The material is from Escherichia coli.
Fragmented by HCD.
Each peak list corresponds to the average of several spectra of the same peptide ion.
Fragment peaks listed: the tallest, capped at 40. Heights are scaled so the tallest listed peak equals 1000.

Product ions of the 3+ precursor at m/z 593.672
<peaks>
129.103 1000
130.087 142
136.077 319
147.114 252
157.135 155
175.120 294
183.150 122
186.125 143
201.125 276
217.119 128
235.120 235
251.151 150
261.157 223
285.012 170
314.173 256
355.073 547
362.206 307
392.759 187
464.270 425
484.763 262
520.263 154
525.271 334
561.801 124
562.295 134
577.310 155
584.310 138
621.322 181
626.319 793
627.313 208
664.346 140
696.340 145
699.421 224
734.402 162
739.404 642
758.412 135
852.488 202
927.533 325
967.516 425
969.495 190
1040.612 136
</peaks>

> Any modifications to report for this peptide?
No.

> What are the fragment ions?
147.114: y1
261.157: y2
362.206: y3
525.271: y4
626.319: y5
739.404: y6
852.488: y7
967.516: y8
186.125: b2
699.421: b7
927.533: b9
464.270: b9^2
1040.612: b10
129.103: y1-H2O
130.087: y1-NH3
136.077: imm Y
627.313: y5 isotope

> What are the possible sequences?
  GKKVSQALDILTYTNK	confident